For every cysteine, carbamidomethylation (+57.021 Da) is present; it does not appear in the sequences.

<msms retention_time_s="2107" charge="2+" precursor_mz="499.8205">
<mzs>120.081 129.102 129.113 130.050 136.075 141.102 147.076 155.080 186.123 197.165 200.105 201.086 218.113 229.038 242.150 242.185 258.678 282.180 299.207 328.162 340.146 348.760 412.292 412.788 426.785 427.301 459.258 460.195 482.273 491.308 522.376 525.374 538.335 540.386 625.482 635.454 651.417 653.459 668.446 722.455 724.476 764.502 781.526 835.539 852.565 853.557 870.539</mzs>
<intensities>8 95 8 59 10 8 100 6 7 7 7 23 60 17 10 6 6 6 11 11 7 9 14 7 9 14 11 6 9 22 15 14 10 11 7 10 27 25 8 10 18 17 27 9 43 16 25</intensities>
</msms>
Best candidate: KGIKLLQAQ
Confidence in the match: 99%
Other possibilities: nothing close
Explained intensity: 60%
Backbone bonds with an ion: 7 of 8
Protein's organism: Homo sapiens
Observed mass: 997.626 Da
Assigned peaks:
147.076  y1
218.113  y2
459.258  y4
870.539  y8
186.123  b2
299.207  b3
427.301  b4
540.386  b5
781.526  b7
852.565  b8
426.785  b8 2+
130.050  y1-NH3
201.086  y2-NH3
328.162  y3-H2O
282.180  b3-NH3
522.376  b5-H2O
635.454  b6-H2O
764.502  b7-NH3
835.539  b8-NH3
491.308  p-NH3 2+
242.150  internal LQ
242.185  internal IK
412.292  internal GIKL

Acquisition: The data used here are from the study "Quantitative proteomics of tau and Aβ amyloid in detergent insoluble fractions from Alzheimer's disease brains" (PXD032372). Sample from Homo sapiens. The protease used was Lys-N. Instrument: Orbitrap Eclipse (fragmentation by HCD).